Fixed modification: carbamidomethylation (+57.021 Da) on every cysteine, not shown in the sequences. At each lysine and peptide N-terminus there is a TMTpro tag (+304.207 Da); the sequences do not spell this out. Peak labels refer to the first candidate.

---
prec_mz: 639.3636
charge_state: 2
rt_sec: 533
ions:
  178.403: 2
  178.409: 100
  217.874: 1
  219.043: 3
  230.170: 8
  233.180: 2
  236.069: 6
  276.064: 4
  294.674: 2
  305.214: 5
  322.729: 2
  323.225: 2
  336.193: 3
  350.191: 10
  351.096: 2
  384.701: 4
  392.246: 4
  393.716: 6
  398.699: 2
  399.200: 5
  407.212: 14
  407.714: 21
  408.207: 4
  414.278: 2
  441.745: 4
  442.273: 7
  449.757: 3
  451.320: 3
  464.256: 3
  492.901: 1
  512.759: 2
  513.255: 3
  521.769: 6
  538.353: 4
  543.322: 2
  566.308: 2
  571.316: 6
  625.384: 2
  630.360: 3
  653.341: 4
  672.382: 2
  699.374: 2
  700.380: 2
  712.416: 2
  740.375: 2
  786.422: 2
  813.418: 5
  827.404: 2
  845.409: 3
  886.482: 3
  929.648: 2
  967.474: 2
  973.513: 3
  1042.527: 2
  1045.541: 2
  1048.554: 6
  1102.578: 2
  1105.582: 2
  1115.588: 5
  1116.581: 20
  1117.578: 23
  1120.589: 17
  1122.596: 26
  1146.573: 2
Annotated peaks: 305.214 is cleaved tag; 392.246 is b1; 653.341 is b4; 538.353 is y2; 630.360 is prec-H2O^2; 886.482 is y6; 451.320 is y1; 740.375 is b5; 566.308 is b3; 712.416 is y4; 625.384 is y3; 827.404 is b6
Best hit: SSSSSSK (very likely, 90%)
Modifications: only the fixed ones; Theoretical neutral mass: 1276.7120 Da; Precursor error: +0.5 ppm; Explained intensity: 8%; Bond coverage: 5 of 6; Stretches of unproven order: none

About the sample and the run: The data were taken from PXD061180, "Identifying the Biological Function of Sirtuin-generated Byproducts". The sample was sourced from Homo sapiens. The sample: strain: HCT116; material: cell lysate; extract: soluble fraction after 48-58 °C heat gradient; multiplexed treatments: water control, O-acetyl-ADP-ribose, ADP-ribose, nicotinamide, NAD, AMP (1 mM each). The sample was digested using trypsin. The instrument was Orbitrap Fusion Lumos, and the fragmentation method was HCD.